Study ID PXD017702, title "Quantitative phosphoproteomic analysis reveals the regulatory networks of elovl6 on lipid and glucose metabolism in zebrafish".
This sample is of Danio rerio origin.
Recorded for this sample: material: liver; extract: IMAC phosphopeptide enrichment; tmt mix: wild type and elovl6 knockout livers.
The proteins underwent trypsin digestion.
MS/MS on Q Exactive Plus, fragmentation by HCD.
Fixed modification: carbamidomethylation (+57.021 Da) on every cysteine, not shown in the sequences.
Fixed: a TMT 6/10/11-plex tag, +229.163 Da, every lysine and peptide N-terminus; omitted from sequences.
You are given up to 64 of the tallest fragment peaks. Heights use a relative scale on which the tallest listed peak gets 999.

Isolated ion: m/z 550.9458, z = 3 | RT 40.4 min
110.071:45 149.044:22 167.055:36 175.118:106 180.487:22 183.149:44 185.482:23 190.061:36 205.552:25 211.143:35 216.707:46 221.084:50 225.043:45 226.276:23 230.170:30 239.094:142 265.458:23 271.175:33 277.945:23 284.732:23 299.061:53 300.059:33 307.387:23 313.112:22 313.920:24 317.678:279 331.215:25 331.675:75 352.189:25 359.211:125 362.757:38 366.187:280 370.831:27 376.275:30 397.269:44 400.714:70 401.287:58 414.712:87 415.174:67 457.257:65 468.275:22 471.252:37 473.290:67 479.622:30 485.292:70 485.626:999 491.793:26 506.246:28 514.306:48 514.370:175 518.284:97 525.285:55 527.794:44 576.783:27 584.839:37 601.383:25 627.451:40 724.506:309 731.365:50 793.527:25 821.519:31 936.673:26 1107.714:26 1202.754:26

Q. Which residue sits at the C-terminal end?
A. It is arginine (R).

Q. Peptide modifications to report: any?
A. Yes, phosphorylation on S3 and phosphorylation on S5.

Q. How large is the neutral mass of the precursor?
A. Mass (neutral) 1649.816 Da, computed as (m/z − 1.00728) × 3.

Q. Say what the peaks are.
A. 175.118 (y1) | 401.287 (y3) | 514.370 (y4) | 627.451 (y5) | 724.506 (y6) | 362.757 (y6^2) | 359.211 (b1) | 271.175 (y2-17) | 793.527 (y7-98) | 397.269 (y7-98^2) | 525.285 (b3-98) | 331.675 (b4-98^2) | 415.174 (b5-98^2) | 576.783 (b8-98^2) | 331.215 (a1) | 518.284 (parent-98^3) | 110.071 (imm. H) | 230.170 (whole tag)

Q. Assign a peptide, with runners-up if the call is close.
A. EPS[Phospho]HS[Phospho]PILILR
Match confidence: confident, 99%
Close rivals: none close